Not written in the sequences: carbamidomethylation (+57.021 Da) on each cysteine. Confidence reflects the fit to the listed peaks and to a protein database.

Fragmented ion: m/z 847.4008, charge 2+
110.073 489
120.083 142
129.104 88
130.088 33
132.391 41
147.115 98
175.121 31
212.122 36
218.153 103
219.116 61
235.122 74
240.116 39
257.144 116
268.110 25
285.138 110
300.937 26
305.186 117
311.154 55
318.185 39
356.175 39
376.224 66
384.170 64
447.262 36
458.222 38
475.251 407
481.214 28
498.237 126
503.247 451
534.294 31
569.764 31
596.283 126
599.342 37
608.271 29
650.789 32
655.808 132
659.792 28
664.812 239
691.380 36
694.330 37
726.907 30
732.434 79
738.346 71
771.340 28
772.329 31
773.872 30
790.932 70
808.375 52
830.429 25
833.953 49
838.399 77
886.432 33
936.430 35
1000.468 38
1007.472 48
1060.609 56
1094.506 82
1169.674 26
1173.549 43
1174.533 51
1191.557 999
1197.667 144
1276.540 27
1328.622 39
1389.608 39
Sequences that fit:
  FAFHPSAQNCSAASAK 0.99
Modifications: only the fixed ones | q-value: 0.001 | Measured neutral mass: 1692.787 Da | Specificity: one end was not made by the enzyme
Fragment annotation:
110.073 489 Imm-H
120.083 142 Imm-F
129.104 88 y1-H2O
130.088 33 y1-NH3
132.391 41 ?
147.115 98 y1
175.121 31 ?
212.122 36 ?
218.153 103 y2
219.116 61 b2
235.122 74 internal-HP
240.116 39 ?
257.144 116 internal-FH-CO
268.110 25 ?
285.138 110 internal-FH
300.937 26 ?
305.186 117 y3
311.154 55 ?
318.185 39 ?
356.175 39 internal-AFH
376.224 66 y4
384.170 64 ?
447.262 36 y5
458.222 38 ?
475.251 407 a4
481.214 28 ?
498.237 126 internal-PSAQN
503.247 451 b4
534.294 31 y6
569.764 31 ?
596.283 126 y12²⁺
599.342 37 ?
608.271 29 ?
650.789 32 b12-H2O²⁺
655.808 132 y13-H2O²⁺
659.792 28 b12²⁺
664.812 239 y13²⁺
691.380 36 ?
694.330 37 y7
726.907 30 ?
732.434 79 ?
738.346 71 y14²⁺
771.340 28 ?
772.329 31 ?
773.872 30 y15²⁺
790.932 70 ?
808.375 52 y8
830.429 25 ?
833.953 49 ?
838.399 77 parent-H2O²⁺
886.432 33 b8
936.430 35 y9
1000.468 38 b9
1007.472 48 y10
1060.609 56 ?
1094.506 82 y11
1169.674 26 ?
1173.549 43 y12-H2O
1174.533 51 y12-NH3
1191.557 999 y12
1197.667 144 ?
1276.540 27 ?
1328.622 39 y13
1389.608 39 b13

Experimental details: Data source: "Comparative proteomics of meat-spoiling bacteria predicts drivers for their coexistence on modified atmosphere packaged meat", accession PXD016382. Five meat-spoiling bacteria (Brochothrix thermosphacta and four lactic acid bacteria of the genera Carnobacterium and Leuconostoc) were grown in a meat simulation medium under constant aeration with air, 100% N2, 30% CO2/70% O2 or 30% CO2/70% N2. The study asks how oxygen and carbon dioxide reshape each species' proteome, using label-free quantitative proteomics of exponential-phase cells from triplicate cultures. Conditions of this sample: material: bacterial cells; medium: meat simulation medium; time: exponential growth phase. The protease used was trypsin. How were the spectra acquired? On Q Exactive HF-X, using HCD.